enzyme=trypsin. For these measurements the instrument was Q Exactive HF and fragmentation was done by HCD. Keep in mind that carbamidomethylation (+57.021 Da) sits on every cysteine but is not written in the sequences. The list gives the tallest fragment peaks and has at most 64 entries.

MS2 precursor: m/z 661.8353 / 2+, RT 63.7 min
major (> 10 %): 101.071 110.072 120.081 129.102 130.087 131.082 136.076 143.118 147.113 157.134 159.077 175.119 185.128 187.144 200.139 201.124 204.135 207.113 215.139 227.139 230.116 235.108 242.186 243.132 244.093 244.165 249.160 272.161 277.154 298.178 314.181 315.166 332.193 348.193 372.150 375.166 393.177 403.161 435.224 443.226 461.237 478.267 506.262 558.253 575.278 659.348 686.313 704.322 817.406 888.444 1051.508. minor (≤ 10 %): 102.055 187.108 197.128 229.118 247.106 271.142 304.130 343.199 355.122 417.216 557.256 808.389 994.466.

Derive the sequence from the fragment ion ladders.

Taking the precursor at m/z 661.8353 with its charge of 2+, we get a neutral mass of 1321.656 Da.

Series: y; read from: C-terminus; start: water plus a proton (19.018):
y1 147.113: +128.095 = K
y2 204.135: +57.022 = G
y3 332.193: +128.058 = Q
y4 461.237: +129.044 = E
y5 575.278: +114.041 = N
y6 704.322: +129.044 = E
y7 817.406: +113.084 = L/I
y8 888.444: +71.038 = A
y9 1051.508: +163.064 = Y
Last y ion to whole peptide (MH+): 271.16 = a gap, not read here

b series, read from the N-terminus, starting from a proton (1.007):
b2 159.077: +158.070 = maybe A + S, or G + T; order not shown
b3 272.161: +113.084 = L/I
b4 435.224: +163.063 = Y
b5 506.262: +71.038 = A

Sequence with mass gaps: [158.070]LYALENEQGK. Read L as L or I.

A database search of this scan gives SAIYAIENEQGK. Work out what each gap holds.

158.070: SA, 158.069 by calculation
Peptide mass: 1321.651 Da (calculated).

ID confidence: confident, 99%
Identified fragments: 101.071 is imm. Q | 102.055 is imm. E | 129.102 is y1-H2O | 130.087 is y1-NH3 | 131.082 is a2 | 136.076 is imm. Y | 147.113 is y1 | 157.134 is internal-AI-CO | 159.077 is b2 | 185.128 is internal-AI | 187.108 is y2-NH3 | 204.135 is y2 | 207.113 is internal-YA-CO | 215.139 is internal-IE-CO | 235.108 is internal-YA | 243.132 is internal-IE | 244.093 is internal-EN | 244.165 is a3 | 249.160 is internal-IY-CO | 272.161 is b3 | 277.154 is internal-IY | 314.181 is y3-H2O | 315.166 is y3-NH3 | 332.193 is y3 | 348.193 is internal-AIY | 372.150 is internal-NEQ | 417.216 is b4-H2O | 435.224 is b4 | 443.226 is y4-H2O | 461.237 is y4 | 478.267 is a5 | 506.262 is b5 | 558.253 is y5-NH3 | 575.278 is y5 | 686.313 is y6-H2O | 704.322 is y6 | 817.406 is y7 | 888.444 is y8 | 1051.508 is y9